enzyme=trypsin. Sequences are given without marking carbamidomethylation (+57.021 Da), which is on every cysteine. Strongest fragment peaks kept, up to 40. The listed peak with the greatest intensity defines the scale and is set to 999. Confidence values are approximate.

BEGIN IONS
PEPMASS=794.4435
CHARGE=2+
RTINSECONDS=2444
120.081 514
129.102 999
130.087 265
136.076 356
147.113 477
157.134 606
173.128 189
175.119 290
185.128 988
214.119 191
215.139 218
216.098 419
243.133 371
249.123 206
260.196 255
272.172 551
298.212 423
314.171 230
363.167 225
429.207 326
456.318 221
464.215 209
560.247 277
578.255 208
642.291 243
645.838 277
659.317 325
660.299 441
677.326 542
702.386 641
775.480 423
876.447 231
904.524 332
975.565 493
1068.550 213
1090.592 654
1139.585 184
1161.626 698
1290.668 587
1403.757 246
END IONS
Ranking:
1) ALLEADAEYRPVLK (0.99)
Elemental formula: C72H118N18O22 | Theoretical neutral mass: 1586.8668 Da | Mass error: +3.5 ppm | Cleavages seen: 10 of 13 | Precursor neutral mass: 1586.872 Da | Residues whose order the peaks leave open: A1-L2, Y9-R10, P11-V12
Annotated peaks: y1 = 147.113, y2 = 260.196, y4 = 456.318, y6 = 775.480, y7 = 904.524, y8 = 975.565, y9 = 1090.592, y10 = 1161.626, y11 = 1290.668, y11^2+ = 645.838, y12 = 1403.757, y12^2+ = 702.386, b2 = 185.128, b3 = 298.212, y1-H2O = 129.102, y1-NH3 = 130.087, a2 = 157.134, int(LE-CO) = 215.139, int(LE) = 243.133, int(LEA) = 314.171, immonium Y = 136.076